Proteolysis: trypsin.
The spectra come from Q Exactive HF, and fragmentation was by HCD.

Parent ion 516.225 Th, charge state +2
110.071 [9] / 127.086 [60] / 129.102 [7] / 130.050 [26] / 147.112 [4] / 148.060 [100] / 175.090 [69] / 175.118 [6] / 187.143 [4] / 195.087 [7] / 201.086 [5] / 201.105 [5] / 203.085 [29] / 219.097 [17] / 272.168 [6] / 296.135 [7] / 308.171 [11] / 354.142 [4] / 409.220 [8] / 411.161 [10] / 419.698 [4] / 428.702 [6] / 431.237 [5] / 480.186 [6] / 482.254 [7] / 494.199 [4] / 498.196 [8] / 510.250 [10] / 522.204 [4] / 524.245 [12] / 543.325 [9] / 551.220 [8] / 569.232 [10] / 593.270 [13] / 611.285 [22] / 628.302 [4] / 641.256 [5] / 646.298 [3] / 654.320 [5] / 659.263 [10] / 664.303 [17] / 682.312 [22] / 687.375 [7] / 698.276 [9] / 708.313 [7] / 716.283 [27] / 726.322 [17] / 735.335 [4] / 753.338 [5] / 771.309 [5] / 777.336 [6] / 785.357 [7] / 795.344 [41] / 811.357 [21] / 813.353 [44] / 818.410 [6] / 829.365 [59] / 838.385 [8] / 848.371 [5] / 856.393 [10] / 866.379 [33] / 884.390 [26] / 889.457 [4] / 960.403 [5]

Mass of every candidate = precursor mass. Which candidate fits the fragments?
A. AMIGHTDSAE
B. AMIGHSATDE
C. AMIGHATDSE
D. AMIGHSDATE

Selected: A, AMIGHTDSAE. Matches among the b and y ions: 12 for A, 9 for B, 9 for C and 9 for D.

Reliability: confident
Fragment ions: y1 148.060, y2 219.097, y5 522.204, y6 659.263, y7 716.283, y8 829.365, y9 960.403, b2 203.085, b5 510.250, b7 726.322, b8 813.353, b9 884.390, y1-H2O 130.050, y2-H2O 201.086, y6-H2O 641.256, y7-H2O 698.276, y8-H2O 811.357, b7-H2O 708.313, b8-H2O 795.344, b9-H2O 866.379, a2 175.090, a5 482.254, a8 785.357, a9 856.393, GH internal 195.087, GHT internal 296.135, IGH internal 308.171, HTD internal 354.142, IGHT internal 409.220, GHTD internal 411.161, imm. H 110.071